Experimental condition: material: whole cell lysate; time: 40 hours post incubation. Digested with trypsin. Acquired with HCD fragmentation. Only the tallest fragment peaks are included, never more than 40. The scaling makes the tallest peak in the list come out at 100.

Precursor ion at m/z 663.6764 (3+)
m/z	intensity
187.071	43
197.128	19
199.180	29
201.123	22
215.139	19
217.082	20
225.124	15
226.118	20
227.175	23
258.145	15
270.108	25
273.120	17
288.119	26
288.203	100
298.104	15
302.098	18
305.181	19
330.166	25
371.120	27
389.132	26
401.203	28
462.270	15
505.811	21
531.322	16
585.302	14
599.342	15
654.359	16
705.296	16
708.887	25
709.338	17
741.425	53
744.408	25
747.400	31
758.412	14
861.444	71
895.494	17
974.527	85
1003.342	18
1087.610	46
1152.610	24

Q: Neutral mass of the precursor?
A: By the relation M = (m/z − 1.00728) × 3, M is 1988.007 Da.

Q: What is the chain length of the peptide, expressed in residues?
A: Residues: 18.

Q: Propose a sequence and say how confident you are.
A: {"ADDSIASELLLNSEKDIR": 0.99}

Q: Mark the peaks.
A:
187.071: b2
199.180: int LL-CO
201.123: int SI
217.082: int SE
227.175: int LL
258.145: int EK
270.108: int ASE-H2O
288.119: int ASE
288.203: y2
302.098: b3
330.166: int SEL
371.120: b4-H2O
389.132: b4
401.203: int IASE
531.322: y4
708.887: y12²⁺
744.408: y13²⁺
747.400: y6
861.444: y7
974.527: y8
1087.610: y9